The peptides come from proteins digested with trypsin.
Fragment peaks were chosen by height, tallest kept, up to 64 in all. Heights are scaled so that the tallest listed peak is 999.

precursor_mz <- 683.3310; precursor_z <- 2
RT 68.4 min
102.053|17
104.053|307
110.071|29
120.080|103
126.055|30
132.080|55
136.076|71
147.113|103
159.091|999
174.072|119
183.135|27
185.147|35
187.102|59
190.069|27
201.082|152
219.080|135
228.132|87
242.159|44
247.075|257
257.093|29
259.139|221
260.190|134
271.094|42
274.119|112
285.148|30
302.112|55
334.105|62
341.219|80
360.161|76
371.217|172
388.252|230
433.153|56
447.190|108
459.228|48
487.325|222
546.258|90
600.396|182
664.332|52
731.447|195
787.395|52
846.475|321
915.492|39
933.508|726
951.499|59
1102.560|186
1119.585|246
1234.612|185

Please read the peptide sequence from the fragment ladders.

For the precursor at m/z 683.3310 in charge state 2+, the neutral mass is 1364.647 Da.

y ladder (C-terminus first), start = water + proton (19.018):
y1 147.113: +128.095 = K
y3 388.252: +241.139 = a gap (could be L/I + Q, in either order)
y4 487.325: +99.073 = V
y6 731.447: +244.122 = a gap (could be F + P, or L/I + M, in either order)
y7 846.475: +115.028 = D
y8 933.508: +87.033 = S
y9 1119.585: +186.077 = W
y10 1234.612: +115.027 = D
From the last y ion to the intact peptide (MH+): 131.04 = M

Reading from the N-terminal end, the b series starts at a proton (1.007):
b2 247.075: +246.068 = a gap (could be D + M, in either order)
b3 433.153: +186.078 = W

Partial sequence: MDWSD(244.122 Da)V(241.139 Da)K.

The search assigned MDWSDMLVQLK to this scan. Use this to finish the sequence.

Gap 244.122 -> ML (244.125)
Gap 241.139 -> QL (241.143)
The whole peptide comes to 1364.647 Da, against 1364.647 measured.

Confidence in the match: confident
Annotation: 159.091: W immonium, 933.508: y8, 846.475: y7, 104.053: M immonium, 247.075: b2, 1119.585: y9, 388.252: y3, 487.325: y4, 731.447: y6, 1102.560: y9-NH3, 1234.612: y10, 219.080: a2, 274.119: internal WS, 447.190: internal SDML, 147.113: y1, 228.132: internal VQ, 341.219: internal LVQ, 360.161: internal DML, 334.105: internal SDM, 433.153: b3, 302.112: internal DW, 459.228: internal DMLV, 915.492: y8-H2O